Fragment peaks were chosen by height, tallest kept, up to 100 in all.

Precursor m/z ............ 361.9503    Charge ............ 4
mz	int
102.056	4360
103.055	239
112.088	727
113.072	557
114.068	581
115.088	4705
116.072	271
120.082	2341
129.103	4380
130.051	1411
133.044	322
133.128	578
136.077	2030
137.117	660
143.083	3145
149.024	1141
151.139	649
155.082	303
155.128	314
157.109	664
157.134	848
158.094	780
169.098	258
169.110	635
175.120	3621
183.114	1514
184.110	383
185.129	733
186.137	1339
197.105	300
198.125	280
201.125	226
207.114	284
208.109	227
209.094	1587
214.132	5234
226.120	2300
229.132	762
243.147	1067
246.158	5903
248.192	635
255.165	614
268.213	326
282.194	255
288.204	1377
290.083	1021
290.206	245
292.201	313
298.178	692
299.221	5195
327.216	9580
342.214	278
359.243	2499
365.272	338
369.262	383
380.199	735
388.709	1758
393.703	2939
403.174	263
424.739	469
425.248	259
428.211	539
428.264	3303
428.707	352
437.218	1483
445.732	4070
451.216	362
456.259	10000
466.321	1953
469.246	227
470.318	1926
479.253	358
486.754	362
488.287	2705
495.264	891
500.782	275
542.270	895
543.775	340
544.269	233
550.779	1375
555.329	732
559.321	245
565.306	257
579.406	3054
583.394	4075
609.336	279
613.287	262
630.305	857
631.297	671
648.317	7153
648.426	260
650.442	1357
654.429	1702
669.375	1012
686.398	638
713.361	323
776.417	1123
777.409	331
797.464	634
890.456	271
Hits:
1. RGLEVNKC[Carbamidomethyl]EIAR [very strong]
Mods: carbamidomethylation on C8
Elemental formula: C59H105N21O19S
Calculated monoisotopic mass: 1443.7616 Da
From protein: Coronin-1A (CORO1A, P31146)
Position in protein: 325-336
Organism: Homo sapiens
Observed mass: 1443.772 Da
Fragment ions: imm E 102.06; imm R-NH3 112.09; imm C(cam) 133.04; y1-H2O 157.11; internal IA-CO 157.13; y1-NH3 158.09; y1 175.12; internal IA 185.13; a2 186.14; b2-NH3 197.11; b2 214.13; y2-NH3 229.13; internal NK 243.15; y2 246.16; internal C[Carbamidomethyl]E 290.08; a3 299.22; b3 327.22; y3-NH3 342.21; y3 359.24; y6-NH3^2 380.20; y6^2 388.71; a4 428.26; y7-NH3^2 437.22; y7^2 445.73; b4 456.26; b8^2 479.25; y8-NH3^2 486.75; y4 488.29; y8^2 495.26; b9^2 543.78; y9-H2O^2 550.78; b5 555.33; y5-H2O 630.31; y5-NH3 631.30; y5 648.32; b6 669.38; y6 776.42; b7 797.46; y7 890.46

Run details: Organism: Homo sapiens. Sample conditions: extract: whole proteome; method: triplex SILAC (light/medium/heavy), basic reversed-phase fractionation, Q Exactive; silac mix: light DMSO, medium lenalidomide 1 uM, heavy lenalidomide 10 uM; fraction: 17. Cleaved with trypsin. Fragmentation technique: HCD.